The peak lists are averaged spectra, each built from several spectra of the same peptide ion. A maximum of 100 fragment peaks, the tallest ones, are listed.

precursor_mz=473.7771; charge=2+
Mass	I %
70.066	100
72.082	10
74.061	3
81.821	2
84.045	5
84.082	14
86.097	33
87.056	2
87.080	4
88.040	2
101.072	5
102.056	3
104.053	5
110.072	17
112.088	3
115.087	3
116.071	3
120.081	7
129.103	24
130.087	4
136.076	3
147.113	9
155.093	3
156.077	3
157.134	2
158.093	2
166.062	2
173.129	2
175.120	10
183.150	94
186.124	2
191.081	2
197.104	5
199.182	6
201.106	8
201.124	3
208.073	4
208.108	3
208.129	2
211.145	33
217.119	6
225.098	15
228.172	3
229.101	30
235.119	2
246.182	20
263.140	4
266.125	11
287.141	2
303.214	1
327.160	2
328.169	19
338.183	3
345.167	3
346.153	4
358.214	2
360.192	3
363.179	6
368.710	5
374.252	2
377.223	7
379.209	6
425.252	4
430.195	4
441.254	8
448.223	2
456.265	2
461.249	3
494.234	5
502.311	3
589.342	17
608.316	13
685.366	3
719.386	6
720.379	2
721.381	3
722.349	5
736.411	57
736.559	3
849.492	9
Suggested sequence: PIFSQARK, 99%
Chemical formula: C43H71N13O11
Calculated monoisotopic mass: 945.5396 Da
Matched intensity: 59%
Bonds covered: 7 of 7
From protein: NADP-dependent malic enzyme (maeB, P76558)
Species: Escherichia coli
Annotated peaks: 147.11 y1+, 303.21 y2+, 374.25 y3+, 502.31 y4+, 589.34 y5+, 736.41 y6+, 368.71 y6++, 849.49 y7+, 425.25 y7++, 211.15 b2+, 358.21 b3+, 129.10 y1-H2O+, 130.09 y1-NH3+, 719.39 y6-NH3+, 183.15 a2+, 287.14 int SQA, 70.07 immonium P, 84.05 immonium Q-NH3, 84.08 immonium K-NH3, 86.10 immonium L/I, 101.07 immonium Q, 112.09 immonium R-NH3, 120.08 immonium F, 720.38 y6-NH3+ isotope

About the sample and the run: Sample source (organism): Escherichia coli. Fragmentation used: HCD.